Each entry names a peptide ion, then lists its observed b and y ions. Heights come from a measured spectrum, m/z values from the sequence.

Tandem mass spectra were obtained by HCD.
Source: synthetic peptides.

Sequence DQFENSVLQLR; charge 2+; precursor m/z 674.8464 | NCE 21
175.119 ... 19 y1
244.093 ... 100 b2
288.203 ... 29 y2
391.161 ... 32 b3
416.262 ... 35 y3
520.204 ... 20 b4
529.346 ... 51 y4
553.304 ... 20 y9 2+
628.414 ... 19 y5
634.247 ... 6 b5
715.446 ... 27 y6
721.279 ... 8 b6
820.347 ... 7 b7
829.489 ... 52 y7
933.431 ... 6 b8
958.532 ... 48 y8
1061.490 ... 6 b9
1105.600 ... 67 y9
1174.574 ... 5 b10

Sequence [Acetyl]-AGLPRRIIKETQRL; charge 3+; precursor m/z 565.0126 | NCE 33
132.102 ... 26 y1
171.076 ... 60 b2
284.160 ... 37 b3
347.211 ... 95 b6 2+
387.727 ... 37 y6 2+
403.753 ... 21 b7 2+
460.295 ... 16 b8 2+
517.309 ... 82 y4
524.343 ... 34 b9 2+
578.862 ... 29 y9 2+
588.864 ... 44 b10 2+
639.388 ... 21 b11 2+
646.352 ... 98 y5
703.417 ... 74 b12 2+
705.439 ... 29 y11 2+
774.447 ... 100 y6
887.531 ... 44 y7
1000.615 ... 32 y8

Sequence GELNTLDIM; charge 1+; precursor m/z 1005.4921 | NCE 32
187.071 ... 47 b2
263.142 ... 23 y2
300.155 ... 100 b3
378.169 ... 10 y3
414.198 ... 33 b4
515.246 ... 71 b5
592.301 ... 17 y5
628.330 ... 17 b6
743.357 ... 45 b7

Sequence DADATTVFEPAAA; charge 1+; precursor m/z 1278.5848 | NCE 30
187.071 ... 10 b2
302.098 ... 32 b3
329.182 ... 100 y4
373.135 ... 42 b4
474.183 ... 26 b5
575.231 ... 18 b6
674.299 ... 13 b7
821.368 ... 9 b8

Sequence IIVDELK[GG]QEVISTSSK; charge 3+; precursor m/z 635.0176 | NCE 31
147.113 ... 6 y1
227.175 ... 80 b2
234.145 ... 9 y2
321.177 ... 18 y3
326.244 ... 3 b3
422.225 ... 20 y4
441.271 ... 2 b4
509.257 ... 71 y5
570.313 ... 11 b5
591.822 ... 2 b9 2+
610.828 ... 30 y10 2+
622.341 ... 67 y6
667.370 ... 28 y11 2+
683.397 ... 5 b6
721.409 ... 41 y7
731.891 ... 12 y12 2+
789.404 ... 33 y13 2+
838.939 ... 100 y14 2+
850.452 ... 47 y8
895.481 ... 15 y15 2+
925.535 ... 4 b7
978.510 ... 71 y9
1182.636 ... 2 b9
1220.648 ... 25 y10
1333.732 ... 4 y11

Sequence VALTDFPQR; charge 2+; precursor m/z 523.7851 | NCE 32
171.113 ... 75 b2
175.119 ... 24 y1
274.153 ... 2 y4 2+
284.197 ... 9 b3
303.178 ... 2 y2
382.190 ... 3 y6 2+
385.245 ... 4 b4
400.230 ... 46 y3
438.732 ... 5 y7 2+
500.271 ... 1 b5
547.299 ... 100 y4
647.340 ... 1 b6
662.326 ... 57 y5
763.373 ... 100 y6
876.457 ... 67 y7
947.495 ... 30 y8

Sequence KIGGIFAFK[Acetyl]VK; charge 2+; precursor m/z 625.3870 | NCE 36
147.113 ... 22 y1
242.186 ... 19 b2
246.181 ... 19 y2
299.208 ... 2 b3
356.229 ... 2 b4
416.287 ... 36 y3
469.313 ... 5 b5
563.355 ... 33 y4
616.382 ... 9 b6
634.392 ... 24 y5
687.419 ... 7 b7
781.461 ... 36 y6
834.487 ... 12 b8
894.545 ... 7 y7
951.566 ... 10 y8
1004.593 ... 10 b9
1008.588 ... 100 y9
1103.661 ... 2 b10
1121.672 ... 33 y10